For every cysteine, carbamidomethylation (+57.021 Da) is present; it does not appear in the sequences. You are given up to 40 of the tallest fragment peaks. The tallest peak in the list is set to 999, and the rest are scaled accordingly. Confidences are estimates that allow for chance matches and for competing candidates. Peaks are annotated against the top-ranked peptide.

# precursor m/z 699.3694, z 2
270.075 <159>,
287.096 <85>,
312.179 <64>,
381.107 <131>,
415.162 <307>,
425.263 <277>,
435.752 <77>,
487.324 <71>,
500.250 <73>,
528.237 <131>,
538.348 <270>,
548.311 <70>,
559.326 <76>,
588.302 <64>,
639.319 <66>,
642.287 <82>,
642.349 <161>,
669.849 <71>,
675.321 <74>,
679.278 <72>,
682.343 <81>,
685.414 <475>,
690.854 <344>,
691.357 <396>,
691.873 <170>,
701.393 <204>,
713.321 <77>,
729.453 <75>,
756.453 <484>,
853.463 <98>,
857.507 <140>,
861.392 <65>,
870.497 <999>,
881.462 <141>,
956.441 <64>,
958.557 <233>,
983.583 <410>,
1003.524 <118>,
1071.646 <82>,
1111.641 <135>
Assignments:
m/z 312.18: y2
m/z 425.26: y3
m/z 538.35: y4
m/z 685.41: y5
m/z 756.45: y6
m/z 870.50: y7
m/z 435.75: y7^2
m/z 983.58: y8
m/z 1111.64: y9
m/z 642.35: y11^2
m/z 287.10: b3
m/z 415.16: b4
m/z 528.24: b5
m/z 642.29: b6
m/z 713.32: b7
m/z 853.46: y7-17
m/z 270.08: b3-17
m/z 956.44: b9-17
m/z 500.25: a5
m/z 690.85: precursor-17^2
m/z 691.36: precursor-17^2 M+1
Match: NGDQLNAFLLHR
Confidence: moderate, 65%
Runners-up: NGDQINAFLLHR (very low, 30%)
These differ only by I and L, which have the same mass.
Measured neutral mass: 1396.724 Da

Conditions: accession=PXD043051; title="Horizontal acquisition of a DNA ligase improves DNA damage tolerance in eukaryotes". Derived from Adineta vaga. Conditions of this sample: material: whole animal soluble protein extract. Digestion of the proteins employed trypsin. Spectra were acquired on timsTOF Pro.